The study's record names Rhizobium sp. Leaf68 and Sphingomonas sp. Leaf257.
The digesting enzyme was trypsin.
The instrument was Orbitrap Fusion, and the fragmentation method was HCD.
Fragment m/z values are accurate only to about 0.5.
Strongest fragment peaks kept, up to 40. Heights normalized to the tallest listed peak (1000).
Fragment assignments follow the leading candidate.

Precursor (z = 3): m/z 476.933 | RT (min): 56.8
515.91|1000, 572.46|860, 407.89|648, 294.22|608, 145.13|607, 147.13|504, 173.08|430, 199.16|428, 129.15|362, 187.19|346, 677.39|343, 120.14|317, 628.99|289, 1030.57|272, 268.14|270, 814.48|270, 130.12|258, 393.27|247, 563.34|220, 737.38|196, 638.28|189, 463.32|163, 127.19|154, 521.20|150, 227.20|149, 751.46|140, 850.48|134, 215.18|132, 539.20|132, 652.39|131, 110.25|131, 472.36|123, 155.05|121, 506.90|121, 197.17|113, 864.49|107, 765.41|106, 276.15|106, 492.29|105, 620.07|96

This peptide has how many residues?
Its length is 13 residues.

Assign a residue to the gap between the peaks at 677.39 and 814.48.
The residue mass of histidine (H) is 137.06, which matches the gap of 137.09.

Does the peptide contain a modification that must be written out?
Nope.

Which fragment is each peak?
147.13: y1 +K
294.22: y2 +F
393.27: y3 +V
197.17: y3++
492.29: y4 +V
563.34: y5 +A
677.39: y6 +N
814.48: y7 +H
407.89: y7++
472.36: y8++ +E
1030.57: y9 +S
515.91: y9++
572.46: y10++ +L
628.99: y11++ +L
173.08: b2 +AT
129.15: y1-H2O
276.15: y2-H2O
463.32: y8-H2O++
506.90: y9-H2O++
620.07: y11-H2O++
155.05: b2-H2O
268.14: b3-H2O
145.13: a2
120.14: imm F

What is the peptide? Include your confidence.
ATLLSEHNAVVFK - very strong, 99%

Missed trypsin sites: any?
None were missed.

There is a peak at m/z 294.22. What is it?
For m/z 294.22, the assignment is y2: the last 2 residues (FK), charge 1+.

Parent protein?
Large ribosomal subunit protein uL23 (rplW, A0A147ITH0, Sphingomonas sanguinis), residues 25 to 37.